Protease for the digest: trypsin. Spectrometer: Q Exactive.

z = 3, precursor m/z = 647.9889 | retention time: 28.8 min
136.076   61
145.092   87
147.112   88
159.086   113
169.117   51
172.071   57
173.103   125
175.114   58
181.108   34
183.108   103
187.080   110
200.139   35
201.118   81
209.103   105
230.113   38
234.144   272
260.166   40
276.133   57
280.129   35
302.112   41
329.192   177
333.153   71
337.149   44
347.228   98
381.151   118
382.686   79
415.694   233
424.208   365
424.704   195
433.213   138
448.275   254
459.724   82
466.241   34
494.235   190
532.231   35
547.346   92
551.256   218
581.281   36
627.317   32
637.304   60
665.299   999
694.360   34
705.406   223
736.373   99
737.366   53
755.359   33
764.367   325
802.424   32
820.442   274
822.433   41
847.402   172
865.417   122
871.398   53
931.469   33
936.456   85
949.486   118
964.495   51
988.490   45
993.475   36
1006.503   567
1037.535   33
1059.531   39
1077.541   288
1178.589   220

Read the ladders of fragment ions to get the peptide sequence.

Precursor m/z 647.9889, charge 3+, neutral mass 1940.945 Da.

The y ladder begins at 19.018 (water plus a proton) and is read from the C-terminus:
y1 147.112: +128.094 = K
y2 234.144: +87.032 = S
y3 347.228: +113.084 = L/I
y4 448.275: +101.047 = T
y5 547.346: +99.071 = V
y7 705.406: +158.060 = a gap that may be A + S, or G + T (this step gives no order)
y8 820.442: +115.036 = D
y9 949.486: +129.044 = E
y10 1006.503: +57.017 = G
y11 1077.541: +71.038 = A
y12 1178.589: +101.048 = T
Between the last y ion and the whole peptide (MH+): 763.36 = unidentified residues

Take a proton (1.007) as the start and read the b series from the N-terminus:
b2 209.103: +208.096 = a gap that may be A + H (this step gives no order)
b4 381.151: +172.048 = a gap that may be D + G (this step gives no order)
b5 494.235: +113.084 = L/I
b6 551.256: +57.021 = G
b7 665.299: +114.043 = N
b8 764.367: +99.068 = V
b9 865.417: +101.050 = T
b10 936.456: +71.039 = A
b11 993.475: +57.019 = G

Combined: (208.096 Da)(172.048 Da)LGNVTAGED(158.060 Da)VTLSK. These steps give only the mass of each gap. L = Leu or Ile.

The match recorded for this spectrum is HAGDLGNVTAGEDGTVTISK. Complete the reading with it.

Gap 208.096 -> HA (208.096)
Gap 172.048 -> GD (172.048)
Gap 158.060 -> GT (158.069)
The whole peptide comes to 1940.944 Da, against 1940.945 measured.

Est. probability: 0.99
Identified fragments: y1 147.11, int GN 172.07, a2 181.11, b2 209.10, int TAG 230.11, y2 234.14, b6++ 276.13, b7++ 333.15, y3 347.23, b4 381.15, b8++ 382.69, b9-H2O++ 424.21, b9++ 433.21, y4 448.28, b10-H2O++ 459.72, y9-H2O++ 466.24, b5 494.24, y5 547.35, b6 551.26, y12-NH3++ 581.28, a7 637.30, b7 665.30, y7 705.41, a8 736.37, b8 764.37, y8-H2O 802.42, y8 820.44, b9-H2O 847.40, b9 865.42, y9-H2O 931.47, b10 936.46, y9 949.49, y10-H2O 988.49, b11 993.48, y10 1006.50, y11-H2O 1059.53, y11 1077.54, y12 1178.59